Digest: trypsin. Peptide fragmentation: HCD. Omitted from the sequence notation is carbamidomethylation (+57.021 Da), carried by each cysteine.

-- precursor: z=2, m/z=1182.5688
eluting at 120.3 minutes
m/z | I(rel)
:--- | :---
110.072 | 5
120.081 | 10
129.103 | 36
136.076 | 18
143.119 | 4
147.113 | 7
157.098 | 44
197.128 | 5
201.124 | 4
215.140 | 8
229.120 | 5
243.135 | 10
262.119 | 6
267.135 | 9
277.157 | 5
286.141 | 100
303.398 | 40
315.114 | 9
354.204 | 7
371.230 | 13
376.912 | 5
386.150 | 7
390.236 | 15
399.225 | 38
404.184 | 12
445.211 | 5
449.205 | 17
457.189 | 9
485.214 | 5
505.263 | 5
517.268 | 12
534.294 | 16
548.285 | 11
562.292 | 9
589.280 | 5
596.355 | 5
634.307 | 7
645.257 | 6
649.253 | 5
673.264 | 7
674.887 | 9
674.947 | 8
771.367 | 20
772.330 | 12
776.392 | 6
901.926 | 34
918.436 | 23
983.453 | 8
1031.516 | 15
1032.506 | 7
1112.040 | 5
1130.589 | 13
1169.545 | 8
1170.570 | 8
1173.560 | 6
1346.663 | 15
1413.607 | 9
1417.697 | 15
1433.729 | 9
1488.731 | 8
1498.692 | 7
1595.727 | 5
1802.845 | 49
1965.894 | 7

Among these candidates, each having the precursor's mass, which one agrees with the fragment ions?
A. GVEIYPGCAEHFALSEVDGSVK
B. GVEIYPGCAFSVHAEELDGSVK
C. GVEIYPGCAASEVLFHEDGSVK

Answer: C (GVEIYPGCAASEVLFHEDGSVK).

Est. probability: 99%
Peaks accounted for:
110.072  Imm-H
120.081  Imm-F
129.103  a2+
136.076  Imm-Y
147.113  y1+
157.098  b2+
201.124  internal VE-CO
215.140  internal EI-CO
229.120  internal VE
243.135  internal EI
277.157  internal IY
286.141  b3+
315.114  internal PGC
371.230  a4+
386.150  internal PGCA
390.236  y4+
399.225  b4+
457.189  internal PGCAA
505.263  y5+
534.294  a5+
562.292  b5+
634.307  y6+
771.367  y7+
901.926  y17++
918.436  y8+
983.453  y18++
1031.516  y9+
1130.589  y10+
1173.560  parent-H2O++
1346.663  y12+
1417.697  y13+
1488.731  y14+
1802.845  y17+
1965.894  y18+